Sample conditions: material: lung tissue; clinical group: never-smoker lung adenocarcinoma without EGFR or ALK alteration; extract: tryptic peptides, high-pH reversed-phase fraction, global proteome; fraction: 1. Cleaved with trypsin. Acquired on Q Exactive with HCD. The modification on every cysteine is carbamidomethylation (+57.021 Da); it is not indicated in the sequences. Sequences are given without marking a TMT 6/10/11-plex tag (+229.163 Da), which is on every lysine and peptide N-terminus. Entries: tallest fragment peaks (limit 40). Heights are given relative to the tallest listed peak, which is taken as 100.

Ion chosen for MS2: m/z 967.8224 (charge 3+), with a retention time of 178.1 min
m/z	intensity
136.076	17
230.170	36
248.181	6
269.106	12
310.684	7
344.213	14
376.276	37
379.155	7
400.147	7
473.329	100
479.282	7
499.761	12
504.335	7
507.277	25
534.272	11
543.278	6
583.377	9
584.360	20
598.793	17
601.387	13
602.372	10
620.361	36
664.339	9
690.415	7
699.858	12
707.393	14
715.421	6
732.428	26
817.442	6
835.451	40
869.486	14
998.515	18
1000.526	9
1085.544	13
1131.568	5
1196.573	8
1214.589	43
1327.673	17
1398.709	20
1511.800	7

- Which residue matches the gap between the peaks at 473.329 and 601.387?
  Gap of 128.058 observed, consistent with residue mass 128.059 for glutamine (Q).

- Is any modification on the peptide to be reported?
  Nope.

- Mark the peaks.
  y1 +K (376.276); y2 +P (473.329); y3 +Q (601.387); y4 +M (732.428); y5 +H (869.486); y6 +M (1000.526); y7 +M (1131.568); b1 +N (344.213); b2 +Y (507.277); b3 +I (620.361); b4 +S (707.393); b5 +Q (835.451); b6 +Y (998.515); b7 +S (1085.544); b8 +E (1214.589); b9 +I (1327.673); b10 +A (1398.709); b11 +I (1511.800); y3-H2O (583.377); y3-NH3 (584.360); b5-H2O (817.442); b8-H2O (1196.573); a2 (479.282); internal MH (269.106); internal MMH (400.147); Imm-Y (136.076); cleaved tag (230.170)

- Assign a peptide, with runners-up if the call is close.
  NYISQYSEIAIQMMMHMQPK
Assignment confidence: 99%

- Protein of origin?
  Prosaposin (PSAP, P07602), residues 243 to 262.

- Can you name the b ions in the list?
  b1, b2, b3, b4, b5, b6, b7, b8, b9, b10 and b11.

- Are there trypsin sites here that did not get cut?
  Zero.

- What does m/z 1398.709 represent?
  Assignment for m/z 1398.709: b10, i.e. the first 10 residues (NYISQYSEIA), charge 1+.